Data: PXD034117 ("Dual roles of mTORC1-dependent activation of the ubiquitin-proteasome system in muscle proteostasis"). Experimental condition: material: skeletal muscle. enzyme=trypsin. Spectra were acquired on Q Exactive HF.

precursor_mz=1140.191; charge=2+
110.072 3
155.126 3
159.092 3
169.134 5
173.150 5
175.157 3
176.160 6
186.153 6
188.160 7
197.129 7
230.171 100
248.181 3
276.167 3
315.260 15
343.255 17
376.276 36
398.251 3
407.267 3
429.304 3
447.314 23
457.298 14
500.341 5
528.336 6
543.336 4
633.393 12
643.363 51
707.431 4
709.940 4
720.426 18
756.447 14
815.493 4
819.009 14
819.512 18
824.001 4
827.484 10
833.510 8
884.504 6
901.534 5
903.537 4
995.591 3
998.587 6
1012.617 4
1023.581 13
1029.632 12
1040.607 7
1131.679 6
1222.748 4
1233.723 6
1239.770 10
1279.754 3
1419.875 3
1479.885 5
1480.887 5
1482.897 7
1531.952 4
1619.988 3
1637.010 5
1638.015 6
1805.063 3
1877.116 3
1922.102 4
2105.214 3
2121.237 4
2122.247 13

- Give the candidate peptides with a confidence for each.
  [TMT6plex]-INADIAGRPLPVISWAK[TMT6plex]
Posterior probability: 0.99

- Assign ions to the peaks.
  376.276 (y1), 447.314 (y2), 633.393 (y3), 720.426 (y4), 833.510 (y5), 1029.632 (y7), 1239.770 (y9), 1637.010 (y13), 819.009 (y13++), 343.255 (b1), 457.298 (b2), 528.336 (b3), 643.363 (b4), 756.447 (b5), 827.484 (b6), 884.504 (b7), 1040.607 (b8), 824.001 (b14++), 815.493 (y5-H2O), 1222.748 (y9-NH3), 1619.988 (y13-NH3), 1805.063 (y15-H2O), 903.537 (y15-NH3++), 1023.581 (b8-NH3), 1233.723 (b10-NH3), 315.260 (a1), 429.304 (a2), 500.341 (a3), 1012.617 (a8), 1131.679 (prec-NH3++), 169.134 (internal-PV-CO), 197.129 (internal-PV), 398.251 (internal-IAGR), 407.267 (internal-PLPV), 159.092 (imm. W), 230.171 (whole tag), 819.512 (y13++ isotope), 1638.015 (y13 isotope)